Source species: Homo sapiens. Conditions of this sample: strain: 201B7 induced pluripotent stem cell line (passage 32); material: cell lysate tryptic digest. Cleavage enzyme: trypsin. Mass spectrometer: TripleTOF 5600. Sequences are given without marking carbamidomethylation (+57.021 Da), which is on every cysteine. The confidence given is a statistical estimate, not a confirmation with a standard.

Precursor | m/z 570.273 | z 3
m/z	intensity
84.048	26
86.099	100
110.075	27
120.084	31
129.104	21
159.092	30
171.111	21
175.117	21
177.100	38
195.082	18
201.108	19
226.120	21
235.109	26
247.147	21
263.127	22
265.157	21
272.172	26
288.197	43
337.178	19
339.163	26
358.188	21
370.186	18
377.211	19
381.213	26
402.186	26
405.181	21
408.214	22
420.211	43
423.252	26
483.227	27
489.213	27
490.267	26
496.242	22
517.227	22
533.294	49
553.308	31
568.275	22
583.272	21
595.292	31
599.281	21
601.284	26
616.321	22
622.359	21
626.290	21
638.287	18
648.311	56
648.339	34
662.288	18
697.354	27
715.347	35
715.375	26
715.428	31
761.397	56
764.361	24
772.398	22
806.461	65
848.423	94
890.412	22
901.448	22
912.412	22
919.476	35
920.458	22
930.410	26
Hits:
1) VGWSTMQASLDLGTDK: 0.90
Chemical formula: C73H117N19O26S
Intensity explained: 31%
Bonds covered: 7 of 15
From protein: ATP-dependent RNA helicase DDX1 (DDX1, Q92499)
Taxon: Homo sapiens
Observed mass: 1707.797 Da
Order not fixed by the main ion series: V1-M6, G13-K16
Ions assigned: imm L/I 86.099, a2 129.104, imm W 159.092, y7^2+ 381.213, y4 420.211, y5 533.294, y6 648.311, b6 662.288, y7 761.397, y8 848.423, y9-H2O 901.448, y9 919.476, b9-H2O 930.410